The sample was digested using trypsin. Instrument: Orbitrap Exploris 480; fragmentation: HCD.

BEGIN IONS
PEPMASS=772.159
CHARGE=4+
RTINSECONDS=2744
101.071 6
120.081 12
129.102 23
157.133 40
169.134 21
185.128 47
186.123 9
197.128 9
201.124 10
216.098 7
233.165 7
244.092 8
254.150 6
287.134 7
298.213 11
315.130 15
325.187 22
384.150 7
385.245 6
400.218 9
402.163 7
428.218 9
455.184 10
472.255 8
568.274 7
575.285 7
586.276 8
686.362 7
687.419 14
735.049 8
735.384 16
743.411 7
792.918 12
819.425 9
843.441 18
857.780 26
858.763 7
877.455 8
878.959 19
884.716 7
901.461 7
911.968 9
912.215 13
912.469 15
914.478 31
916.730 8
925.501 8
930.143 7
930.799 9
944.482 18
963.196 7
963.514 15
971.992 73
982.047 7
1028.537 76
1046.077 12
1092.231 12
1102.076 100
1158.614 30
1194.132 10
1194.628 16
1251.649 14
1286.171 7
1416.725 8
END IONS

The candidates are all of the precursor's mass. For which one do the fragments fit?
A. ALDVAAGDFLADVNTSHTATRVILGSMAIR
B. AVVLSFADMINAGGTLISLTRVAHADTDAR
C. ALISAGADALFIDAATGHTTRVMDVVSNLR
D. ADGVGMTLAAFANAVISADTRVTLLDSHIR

Answer: C, ALISAGADALFIDAATGHTTRVMDVVSNLR.

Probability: 0.99
Interpreted peaks:
* 687.419 = y6
* 792.918 = y14++
* 843.441 = y15++
* 878.959 = y16++
* 914.478 = y17++
* 971.992 = y18++
* 1028.537 = y19++
* 1102.076 = y20++
* 735.049 = y20+++
* 1158.614 = y21++
* 1194.132 = y22++
* 1251.649 = y23++
* 877.455 = y25+++
* 930.143 = y27+++
* 185.128 = b2
* 298.213 = b3
* 385.245 = b4
* 472.255 = y4-NH3
* 157.133 = a2
* 201.124 = internal IS
* 216.098 = internal SAG
* 244.092 = internal GAD
* 287.134 = internal SAGA
* 315.130 = internal AGAD
* 400.218 = internal VVSN
* 120.081 = imm. F
* 735.384 = y20+++ isotope
* 1194.628 = y22++ isotope